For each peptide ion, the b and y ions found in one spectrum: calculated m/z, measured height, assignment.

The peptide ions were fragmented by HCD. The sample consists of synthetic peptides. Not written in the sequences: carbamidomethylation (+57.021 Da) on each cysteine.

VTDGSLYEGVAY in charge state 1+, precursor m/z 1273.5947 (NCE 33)
182.081	8	y_1
201.123	41	b_2
253.118	29	y_2
316.150	14	b_3
373.172	85	b_4
409.208	11	y_4
460.204	60	b_5
538.251	10	y_5
573.288	100	b_6
701.314	22	y_6
736.351	56	b_7
865.394	33	b_8
922.415	85	b_9
1021.484	22	b_10

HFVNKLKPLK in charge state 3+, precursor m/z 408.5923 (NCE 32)
147.113	58	y_1
243.176	1	y_4++
260.197	19	y_2
285.135	100	b_2
299.718	2	y_5++
313.674	2	b_5++
357.250	94	y_3
363.765	2	y_6++
370.216	12	b_6++
384.203	33	b_3
420.787	8	y_7++
434.264	13	b_7++
470.321	7	y_8++
482.790	6	b_8++
485.345	39	y_4
498.246	21	b_4
539.332	18	b_9++
543.855	12	y_9++
598.429	22	y_5
626.341	18	b_5
726.524	6	y_6
739.425	10	b_6
840.567	8	y_7
867.520	5	b_7

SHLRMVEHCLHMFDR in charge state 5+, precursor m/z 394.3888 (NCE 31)
175.119	71	y_1
219.111	2	y_3++
225.098	28	b_2
247.645	7	b_4++
284.631	5	y_4++
290.146	29	y_2
313.166	9	b_5++
330.836	3	b_8+++
338.182	3	b_3
353.160	25	y_5++
362.700	9	b_6++
372.501	6	y_8+++
409.703	4	y_6++
427.221	16	b_7++
437.214	100	y_3
467.561	2	b_11+++
489.718	14	y_7++
494.283	2	b_4
495.751	20	b_8++
544.252	3	y_12+++
558.247	7	y_8++
568.255	57	y_4
575.766	16	b_9++
581.946	3	y_13+++
625.324	6	b_5
632.308	3	b_10++
705.314	19	y_5
724.392	5	b_6
818.398	5	y_6
853.435	16	b_7
978.428	2	y_7
990.494	3	b_8

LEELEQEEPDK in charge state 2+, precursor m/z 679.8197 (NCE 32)
147.113	35	y_1
243.134	100	b_2
262.140	8	y_2
359.193	73	y_3
372.177	49	b_3
485.261	7	b_4
488.235	19	y_4
617.278	20	y_5
745.336	23	y_6
874.379	55	y_7
987.463	44	y_8
1116.505	62	y_9
1245.548	20	y_10

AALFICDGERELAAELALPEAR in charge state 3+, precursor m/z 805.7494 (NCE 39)
143.081	26	b_2
175.119	100	y_1
246.156	38	y_2
256.166	72	b_3
403.234	27	b_4
472.251	58	y_4
585.336	35	y_5
631.795	21	b_11++
656.373	68	y_6
769.457	29	y_7
812.936	35	y_15++
870.450	20	y_16++
898.499	15	y_8
950.465	48	y_17++
969.536	25	y_9
1007.007	36	y_18++
1040.573	26	y_10
1080.541	47	y_19++

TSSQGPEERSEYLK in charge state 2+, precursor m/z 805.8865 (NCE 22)
147.113	65	y_1
260.197	36	y_2
423.260	49	y_3
604.301	24	y_10++
668.331	38	y_11++
676.292	36	b_12++
711.847	100	y_12++
732.834	65	b_13++
755.363	17	y_13++
795.436	29	y_6
924.479	28	y_7
1150.574	22	y_9
1188.513	49	b_11
1207.595	32	y_10
1351.576	57	b_12
1464.660	85	b_13

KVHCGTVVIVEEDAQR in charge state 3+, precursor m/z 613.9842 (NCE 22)
175.119	8	y_1
303.178	3	y_2
374.167	3	y_6++
374.215	3	y_3
391.703	12	b_7++
423.701	16	y_7++
441.237	63	b_8++
480.243	11	y_8++
489.242	12	y_4
497.779	100	b_9++
529.777	8	y_9++
547.313	55	b_10++
611.834	32	b_11++
618.284	38	y_5
676.356	12	b_12++
733.869	3	b_13++
747.327	70	y_6
769.388	5	b_14++
782.398	11	b_7
833.417	5	b_15++
846.395	54	y_7
881.466	30	b_8
959.479	27	y_8
994.550	19	b_9
1058.548	3	y_9
1093.619	3	b_10

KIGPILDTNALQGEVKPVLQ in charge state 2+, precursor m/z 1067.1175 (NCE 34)
147.076	79	y_1
242.186	14	b_2
260.160	81	y_2
299.208	12	b_3
456.282	100	y_4
509.345	23	b_5
512.295	23	b_10++
584.377	56	y_5
622.429	52	b_6
661.377	38	b_13++
683.445	16	y_6
725.899	11	b_14++
737.456	43	b_7
839.480	15	b_16++
869.491	24	y_16++
869.509	24	y_8
888.007	20	b_17++
937.541	21	b_18++
952.546	26	b_9
1023.583	76	b_10
1136.667	89	b_11
1264.726	34	b_12
1450.790	32	b_14
1549.858	22	b_15

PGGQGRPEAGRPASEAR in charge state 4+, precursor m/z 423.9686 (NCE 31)
155.081	2	b_2
175.119	1	y_1
212.103	1	b_3
246.156	7	y_2
277.146	1	b_6++
315.664	1	y_6++
355.185	1	b_11+++
380.863	1	y_11+++
390.193	1	b_8++
451.904	3	y_13+++
457.744	3	y_9++
462.231	1	y_4
483.239	3	b_15+++
494.590	2	y_14+++
513.598	17	y_15+++
522.265	1	y_10++
532.605	100	y_16+++
533.268	32	y_5
570.791	6	y_11++
630.321	5	y_6

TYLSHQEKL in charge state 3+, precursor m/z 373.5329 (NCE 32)
132.102	91	y_1
260.197	54	y_2
265.118	17	b_2
327.682	61	y_5++
371.198	64	y_6++
389.239	12	y_3
427.740	27	y_7++
517.298	40	y_4
654.357	40	y_5
741.389	100	y_6

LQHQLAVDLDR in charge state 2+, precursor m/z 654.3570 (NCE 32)
175.119	21	y_1
242.150	11	b_2
290.146	2	y_2
379.209	30	b_3
403.230	25	y_3
465.256	1	y_8++
507.267	14	b_4
518.257	13	y_4
533.786	100	y_9++
597.815	3	y_10++
617.325	14	y_5
620.352	7	b_5
688.362	38	y_6
691.389	5	b_6
790.457	3	b_7
801.446	65	y_7
905.484	3	b_8
929.505	51	y_8
1018.568	1	b_9
1066.564	43	y_9
1133.595	1	b_10
1194.623	1	y_10

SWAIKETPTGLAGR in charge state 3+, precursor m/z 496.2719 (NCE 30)
175.119	11	y_1
208.634	4	y_4++
232.140	13	y_2
237.145	1	y_5++
274.119	100	b_2
303.178	47	y_3
336.195	28	y_7++
345.156	29	b_3
386.719	3	y_8++
408.716	1	b_7++
416.262	17	y_4
458.240	6	b_4
473.283	91	y_5
507.766	1	b_9++
515.288	70	y_10++
571.830	16	y_11++
574.331	53	y_6
586.335	4	b_5
607.349	65	y_12++
671.383	83	y_7
700.388	3	y_13++
715.377	9	b_6
772.431	38	y_8
816.425	22	b_7
901.474	46	y_9
1029.569	13	y_10
1071.547	4	b_10

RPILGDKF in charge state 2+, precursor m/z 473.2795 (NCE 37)
166.086	21	y_1
254.161	6	b_2
294.181	7	y_2
367.245	19	b_3
390.740	2	b_7++
395.229	1	y_7++
409.208	1	y_3
466.230	2	y_4
480.329	19	b_4
537.351	26	b_5
579.314	2	y_5
652.378	100	b_6
780.473	14	b_7
789.451	2	y_7